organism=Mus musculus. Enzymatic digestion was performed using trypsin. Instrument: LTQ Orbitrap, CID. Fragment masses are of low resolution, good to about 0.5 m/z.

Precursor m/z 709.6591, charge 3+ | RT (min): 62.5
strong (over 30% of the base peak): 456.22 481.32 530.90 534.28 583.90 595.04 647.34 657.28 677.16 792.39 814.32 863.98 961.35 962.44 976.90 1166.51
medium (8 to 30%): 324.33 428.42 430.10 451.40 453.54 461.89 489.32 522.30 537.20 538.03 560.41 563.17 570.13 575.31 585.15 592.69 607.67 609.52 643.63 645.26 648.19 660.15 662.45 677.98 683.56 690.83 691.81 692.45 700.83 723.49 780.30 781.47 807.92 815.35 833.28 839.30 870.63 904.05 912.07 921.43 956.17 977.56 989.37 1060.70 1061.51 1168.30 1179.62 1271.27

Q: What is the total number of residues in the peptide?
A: Residues: 17.

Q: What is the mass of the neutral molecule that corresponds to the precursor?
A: Applying (m/z − 1.00728) × 3 yields 2125.955 Da.

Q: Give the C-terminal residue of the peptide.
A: Arginine [R].

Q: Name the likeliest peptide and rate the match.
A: SEAKDNFFQVFS[Phospho]PVFER
Confidence: 99%

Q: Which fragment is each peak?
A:
y5	647.34
y5(2+)	324.33
y6	814.32
y7	961.35
y7(2+)	481.32
y8(2+)	530.90
y9(2+)	595.04
y15(2+)	956.17
b6	645.26
b7	792.39
b9(2+)	534.28
b10	1166.51
b10(2+)	583.90
b11(2+)	657.28
b16(2+)	976.90
b8-18	921.43
b12-98(2+)	691.81
b13-18(2+)	780.30
precursor-98(3+)	677.16
y5 M+1	648.19
y6 M+1	815.35
y7 M+1	962.44

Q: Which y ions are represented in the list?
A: y5, y6, y7, y8, y9 and y15.

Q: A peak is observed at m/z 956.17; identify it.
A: m/z 956.17: y15(2+), the last 15 residues (AKDNFFQVFSPVFER), charge 2+.